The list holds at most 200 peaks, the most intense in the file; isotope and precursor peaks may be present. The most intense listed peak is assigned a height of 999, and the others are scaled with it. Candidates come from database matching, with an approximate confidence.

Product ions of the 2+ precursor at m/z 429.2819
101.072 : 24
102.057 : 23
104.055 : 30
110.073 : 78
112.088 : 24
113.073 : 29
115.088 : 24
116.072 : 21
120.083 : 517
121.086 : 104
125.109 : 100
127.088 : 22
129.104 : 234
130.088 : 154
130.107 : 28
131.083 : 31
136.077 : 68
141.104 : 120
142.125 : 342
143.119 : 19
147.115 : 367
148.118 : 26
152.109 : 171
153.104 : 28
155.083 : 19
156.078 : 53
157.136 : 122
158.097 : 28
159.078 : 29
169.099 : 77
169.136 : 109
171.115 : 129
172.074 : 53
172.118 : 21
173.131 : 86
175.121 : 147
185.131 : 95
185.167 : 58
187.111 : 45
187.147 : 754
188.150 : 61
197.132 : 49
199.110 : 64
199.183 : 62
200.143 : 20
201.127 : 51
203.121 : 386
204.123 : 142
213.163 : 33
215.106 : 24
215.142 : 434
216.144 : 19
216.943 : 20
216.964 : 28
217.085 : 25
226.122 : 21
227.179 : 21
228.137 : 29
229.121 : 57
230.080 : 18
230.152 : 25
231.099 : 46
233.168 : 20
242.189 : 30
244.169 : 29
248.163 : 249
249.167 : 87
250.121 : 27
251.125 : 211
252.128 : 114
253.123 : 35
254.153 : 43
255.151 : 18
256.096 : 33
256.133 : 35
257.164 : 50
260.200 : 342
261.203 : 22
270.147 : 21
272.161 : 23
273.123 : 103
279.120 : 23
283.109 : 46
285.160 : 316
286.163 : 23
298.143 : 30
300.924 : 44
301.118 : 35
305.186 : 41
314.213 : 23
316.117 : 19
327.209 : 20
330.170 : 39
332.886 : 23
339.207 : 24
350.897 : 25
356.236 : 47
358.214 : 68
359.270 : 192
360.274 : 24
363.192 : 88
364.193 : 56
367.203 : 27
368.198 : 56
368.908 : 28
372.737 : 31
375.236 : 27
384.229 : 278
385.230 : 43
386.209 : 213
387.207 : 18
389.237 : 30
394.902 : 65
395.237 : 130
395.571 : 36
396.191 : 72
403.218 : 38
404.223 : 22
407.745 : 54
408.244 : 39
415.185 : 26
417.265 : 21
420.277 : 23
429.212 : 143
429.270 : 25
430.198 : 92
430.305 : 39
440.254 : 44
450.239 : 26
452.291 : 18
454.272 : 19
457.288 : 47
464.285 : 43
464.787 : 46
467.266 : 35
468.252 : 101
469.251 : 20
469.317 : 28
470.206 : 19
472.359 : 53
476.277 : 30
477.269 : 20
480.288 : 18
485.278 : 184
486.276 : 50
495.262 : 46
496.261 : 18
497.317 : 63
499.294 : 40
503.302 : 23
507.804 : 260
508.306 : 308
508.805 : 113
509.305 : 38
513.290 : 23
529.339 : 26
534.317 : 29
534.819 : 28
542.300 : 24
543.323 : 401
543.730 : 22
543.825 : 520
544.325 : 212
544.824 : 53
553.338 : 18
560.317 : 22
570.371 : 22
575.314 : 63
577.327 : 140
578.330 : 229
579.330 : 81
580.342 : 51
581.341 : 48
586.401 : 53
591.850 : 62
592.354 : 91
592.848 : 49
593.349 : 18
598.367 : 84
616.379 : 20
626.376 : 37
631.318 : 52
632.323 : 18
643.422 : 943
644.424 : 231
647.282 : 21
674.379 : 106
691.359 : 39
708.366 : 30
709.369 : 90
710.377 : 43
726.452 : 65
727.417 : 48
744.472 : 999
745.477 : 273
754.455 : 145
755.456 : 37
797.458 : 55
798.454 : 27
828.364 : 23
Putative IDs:
* LTGNIVIK 99%
Modifications: none
Formula: C39H72N10O11
Error: +12.9 ppm
Share of listed intensity explained: 38%
Backbone bonds with an ion: 7 of 7
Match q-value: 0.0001
Assigned peaks:
* 147.115 = y_1+
* 260.200 = y_2+
* 359.270 = y_3+
* 472.359 = y_4+
* 586.401 = y_5+
* 643.422 = y_6+
* 744.472 = y_7+
* 372.737 = y_7++
* 215.142 = b_2+
* 272.161 = b_3+
* 386.209 = b_4+
* 499.294 = b_5+
* 598.367 = b_6+
* 129.104 = y_1-H2O+
* 130.088 = y_1-NH3+
* 242.189 = y_2-H2O+
* 197.132 = b_2-H2O+
* 254.153 = b_3-H2O+
* 368.198 = b_4-H2O+
* 187.147 = a_2+
* 244.169 = a_3+
* 358.214 = a_4+
* 570.371 = a_6+
* 420.277 = precursor-H2O++
* 273.123 = internal TGN
* 285.160 = internal GNI
* 327.209 = internal NIV
* 384.229 = internal GNIV
* 130.107 = y_1-H2O+ iso1
* 148.118 = y_1+ iso1
* 188.150 = a_2+ iso1
* 216.144 = b_2+ iso1
* 261.203 = y_2+ iso1
* 286.163 = internal GNI iso1
* 360.274 = y_3+ iso1
* 385.230 = internal GNIV iso1
* 644.424 = y_6+ iso1
* 745.477 = y_7+ iso1
Likely co-fragmented peptide: FMTIDTK, 2+, precursor 428.22. Ions: y_2+ 248.163, b_2+ 279.120, y_3+ 363.192, y_4+ 476.277, y_5+ 577.327, y_6+ 708.366

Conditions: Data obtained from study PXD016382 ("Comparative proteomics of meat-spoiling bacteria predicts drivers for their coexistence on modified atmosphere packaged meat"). Recorded for this sample: material: bacterial cells; medium: meat simulation medium; time: exponential growth phase. Enzyme: trypsin. Mass spectrometer: Q Exactive HF-X. Fragmentation method: HCD.